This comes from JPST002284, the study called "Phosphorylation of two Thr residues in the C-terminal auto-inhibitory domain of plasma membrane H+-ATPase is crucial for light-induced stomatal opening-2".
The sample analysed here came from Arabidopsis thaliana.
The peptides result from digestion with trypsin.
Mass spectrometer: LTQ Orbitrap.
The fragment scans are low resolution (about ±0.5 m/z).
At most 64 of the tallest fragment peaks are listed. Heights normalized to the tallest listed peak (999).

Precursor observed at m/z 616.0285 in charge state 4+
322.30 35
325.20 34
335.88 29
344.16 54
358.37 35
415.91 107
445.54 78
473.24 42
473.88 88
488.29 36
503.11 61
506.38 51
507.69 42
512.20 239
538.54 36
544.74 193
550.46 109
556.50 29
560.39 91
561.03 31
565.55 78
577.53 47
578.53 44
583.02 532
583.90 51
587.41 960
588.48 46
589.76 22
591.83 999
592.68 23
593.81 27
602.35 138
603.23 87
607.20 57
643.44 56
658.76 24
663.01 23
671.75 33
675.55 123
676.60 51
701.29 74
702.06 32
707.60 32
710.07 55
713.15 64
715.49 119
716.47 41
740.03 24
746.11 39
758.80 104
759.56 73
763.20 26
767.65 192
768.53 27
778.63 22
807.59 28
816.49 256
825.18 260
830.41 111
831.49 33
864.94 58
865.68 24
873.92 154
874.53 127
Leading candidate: KPVYNLDDS[Phospho]DDDDFVPKKDR [99%]
Matched intensity: 53%
Peak labels: 325.20 b(3), 415.91 b(7)(2+), 488.29 b(4), 544.74 y(13)(3+), 560.39 y(9)(2+), 583.02 y(14)(3+), 591.83 prec-H3PO4(4+), 602.35 b(5), 643.44 y(5), 675.55 y(11)(2+), 715.49 b(6), 716.47 b(6) iso1, 758.80 y(12)(2+), 767.65 y(13)-H3PO4(2+), 816.49 y(13)(2+), 825.18 y(14)-H3PO4(2+), 830.41 b(7), 831.49 b(7) iso1, 873.92 y(14)(2+)